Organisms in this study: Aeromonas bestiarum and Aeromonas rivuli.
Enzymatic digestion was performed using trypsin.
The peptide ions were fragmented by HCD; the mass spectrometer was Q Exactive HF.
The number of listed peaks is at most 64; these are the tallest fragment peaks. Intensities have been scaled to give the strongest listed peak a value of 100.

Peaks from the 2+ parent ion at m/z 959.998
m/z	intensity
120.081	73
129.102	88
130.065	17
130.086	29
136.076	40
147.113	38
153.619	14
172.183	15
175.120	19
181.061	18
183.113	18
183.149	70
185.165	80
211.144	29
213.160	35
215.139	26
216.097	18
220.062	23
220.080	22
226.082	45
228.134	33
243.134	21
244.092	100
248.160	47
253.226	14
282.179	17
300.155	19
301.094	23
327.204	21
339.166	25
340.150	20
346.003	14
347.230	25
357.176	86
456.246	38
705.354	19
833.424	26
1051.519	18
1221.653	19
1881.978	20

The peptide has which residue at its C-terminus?
Lysine, written K.

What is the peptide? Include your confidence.
- VINELEGLFAGAGWDVTK, 0.99

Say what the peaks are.
129.102: y1-H2O; 357.176: internal INE; 185.165: a2; 120.081: imm. F; 248.160: y2; 456.246: b4; 147.113: y1; 213.160: b2; 130.086: y1-NH3; 833.424: y8; 339.166: internal INE-H2O; 347.230: y3; 327.204: b3; 300.155: internal LEG; 705.354: y6; 1051.519: y10

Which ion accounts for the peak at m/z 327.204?
Peak at m/z 327.204, assigned b3: the first 3 residues (VIN), charge 1+.

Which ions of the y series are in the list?
y1, y2, y3, y6, y8 and y10.

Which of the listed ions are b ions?
b2, b3 and b4.

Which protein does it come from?
Pyruvate dehydrogenase E1 component (aceE, A0AAJ5Z5N5, Aeromonas caviae), residues 274 to 291; the same sequence is also encoded elsewhere (other genes: 4).